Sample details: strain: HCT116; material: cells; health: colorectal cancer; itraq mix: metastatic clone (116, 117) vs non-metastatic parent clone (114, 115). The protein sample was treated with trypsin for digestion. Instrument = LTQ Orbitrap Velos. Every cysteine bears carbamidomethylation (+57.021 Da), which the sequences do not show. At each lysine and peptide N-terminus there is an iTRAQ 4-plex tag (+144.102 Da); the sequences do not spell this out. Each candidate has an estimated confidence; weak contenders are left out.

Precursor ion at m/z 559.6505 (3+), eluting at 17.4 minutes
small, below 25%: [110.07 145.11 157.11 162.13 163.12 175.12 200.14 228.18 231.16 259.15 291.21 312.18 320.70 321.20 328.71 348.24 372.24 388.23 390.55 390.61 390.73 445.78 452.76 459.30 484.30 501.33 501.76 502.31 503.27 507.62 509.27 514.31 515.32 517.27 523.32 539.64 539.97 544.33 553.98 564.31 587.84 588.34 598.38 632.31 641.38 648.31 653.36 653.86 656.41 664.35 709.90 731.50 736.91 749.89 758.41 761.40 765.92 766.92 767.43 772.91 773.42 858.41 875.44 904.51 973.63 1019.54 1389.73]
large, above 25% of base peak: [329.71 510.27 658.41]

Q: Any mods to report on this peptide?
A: None to report.

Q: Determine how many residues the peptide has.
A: It contains 10 residues.

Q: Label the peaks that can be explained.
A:
175.12: y1+
658.41: y4+
329.71: y4++
523.32: y6++
587.84: y7++
653.36: y8++
709.90: y9++
259.15: b1+
372.24: b2+
503.27: b3+
632.31: b4+
904.51: b5+
452.76: b5++
1019.54: b6+
510.27: b6++
157.11: y1-H2O+
544.33: y3-NH3+
641.38: y4-NH3+
321.20: y4-NH3++
501.76: b6-NH3++
231.16: a1+
553.98: precursor-NH3+++
388.23: internal KD
484.30: internal PNK
517.27: internal EKD
648.31: internal MEKD
145.11: whole tag
588.34: y7++ 13C
653.86: y8++ 13C

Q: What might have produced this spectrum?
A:
- NLMEKDPNKR (confidence 99%)

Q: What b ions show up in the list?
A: b1, b2, b3, b4, b5 and b6.

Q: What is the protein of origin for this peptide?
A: Calcium/calmodulin-dependent protein kinase type 1D (CAMK1D, Q8IU85), residues 258 to 267.

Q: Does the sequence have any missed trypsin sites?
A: Number missed: 2, directly after K5 and K9.

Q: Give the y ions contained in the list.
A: y1, y4, y6, y7, y8 and y9.